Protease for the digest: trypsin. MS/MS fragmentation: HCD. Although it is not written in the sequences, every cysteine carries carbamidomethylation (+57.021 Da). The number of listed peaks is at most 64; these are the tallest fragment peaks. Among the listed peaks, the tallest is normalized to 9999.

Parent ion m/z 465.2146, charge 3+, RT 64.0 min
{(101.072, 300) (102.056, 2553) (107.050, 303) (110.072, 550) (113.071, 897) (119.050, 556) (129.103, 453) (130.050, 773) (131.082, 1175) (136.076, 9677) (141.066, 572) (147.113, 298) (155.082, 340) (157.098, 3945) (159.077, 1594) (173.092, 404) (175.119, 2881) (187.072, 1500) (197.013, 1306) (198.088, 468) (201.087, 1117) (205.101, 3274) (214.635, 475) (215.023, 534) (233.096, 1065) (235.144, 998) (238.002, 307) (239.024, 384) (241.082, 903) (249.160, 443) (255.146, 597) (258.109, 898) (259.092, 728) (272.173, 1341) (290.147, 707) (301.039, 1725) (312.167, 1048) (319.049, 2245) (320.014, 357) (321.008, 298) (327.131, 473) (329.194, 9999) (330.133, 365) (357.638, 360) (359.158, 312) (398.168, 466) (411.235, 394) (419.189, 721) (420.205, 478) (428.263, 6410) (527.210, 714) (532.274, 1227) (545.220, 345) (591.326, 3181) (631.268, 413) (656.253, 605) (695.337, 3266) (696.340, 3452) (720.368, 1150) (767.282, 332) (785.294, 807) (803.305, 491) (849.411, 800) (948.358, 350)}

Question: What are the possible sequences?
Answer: GTGEAEEEYVGPR
Conf.: 99%
Alternative assignments: none in contention

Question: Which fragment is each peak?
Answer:
y3 329.194
Imm-Y 136.076
y4 428.263
int(VG) 157.098
y5 591.326
y1 175.119
Imm-E 102.056
b2 159.077
int(GE) 187.072
y2 272.173
a2 131.082
y6 720.368
int(EA) 201.087
y3-NH3 312.167
int(EE-H2O) 241.082
int(GEA) 258.109
b8-H2O 785.294
y7 849.411
int(EE) 259.092
b6-H2O 527.210
b7-H2O 656.253
y2-NH3 255.146
b2-H2O 141.066
b8 803.305
y4++ 214.635
b4-H2O 327.131
b3-H2O 198.088
b5-H2O 398.168
int(VG-CO) 129.103
int(EA-CO) 173.092
y4-NH3 411.235
int(EAE) 330.133
b9-H2O 948.358
b6 545.220
int(GP) 155.082
int(TGEA) 359.158

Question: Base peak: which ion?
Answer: m/z: 329.194 | Ion: y3 | Description: the last 3 residues (GPR), charge 1+

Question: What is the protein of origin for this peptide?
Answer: Bystin (BYSL, Q13895), residues 41 to 53.